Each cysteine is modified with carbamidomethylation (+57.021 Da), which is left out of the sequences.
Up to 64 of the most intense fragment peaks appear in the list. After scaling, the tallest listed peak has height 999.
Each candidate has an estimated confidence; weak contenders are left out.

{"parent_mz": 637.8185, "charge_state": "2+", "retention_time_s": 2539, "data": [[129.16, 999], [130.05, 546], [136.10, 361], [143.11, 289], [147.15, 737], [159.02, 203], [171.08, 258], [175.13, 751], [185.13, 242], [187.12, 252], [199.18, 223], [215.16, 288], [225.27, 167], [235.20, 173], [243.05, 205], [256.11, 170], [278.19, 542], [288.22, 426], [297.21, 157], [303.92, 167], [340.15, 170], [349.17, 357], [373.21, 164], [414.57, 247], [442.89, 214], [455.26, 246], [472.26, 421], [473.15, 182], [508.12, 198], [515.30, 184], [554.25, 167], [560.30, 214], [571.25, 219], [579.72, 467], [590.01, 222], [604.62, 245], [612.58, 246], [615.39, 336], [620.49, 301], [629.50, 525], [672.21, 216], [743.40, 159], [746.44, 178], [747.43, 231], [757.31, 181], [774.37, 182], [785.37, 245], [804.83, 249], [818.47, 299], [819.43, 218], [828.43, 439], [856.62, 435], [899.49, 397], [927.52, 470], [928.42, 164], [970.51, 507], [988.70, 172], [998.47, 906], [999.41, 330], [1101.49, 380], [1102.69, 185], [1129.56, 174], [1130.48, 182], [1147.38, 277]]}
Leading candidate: AIATMGELDPEK
Match confidence: 90%
Modifications: none; Formula: C54H91N13O20S; Calculated monoisotopic mass: 1273.6224 Da; Share of listed intensity explained: 12%; Cleavages seen: 4 of 11; Protein match: Bacterial extracellular solute-binding protein, family protein 5 (MSMEG_4999, A0R261); Precursor neutral mass: 1273.622 Da
Annotation: y1-H2O+ 129.16, y1+ 147.15, b2+ 185.13, b3+ 256.11, y3+ 373.21

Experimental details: Taxon: Mycolicibacterium smegmatis. Recorded for this sample: material: whole cells; medium: Middlebrook 7H9; time: mid-exponential phase (OD600 0.8); genotype: nagA deletion mutant. Proteins were proteolysed with trypsin. Instrument for these spectra: Orbitrap Fusion. Fragment tolerance: 0.5 m/z.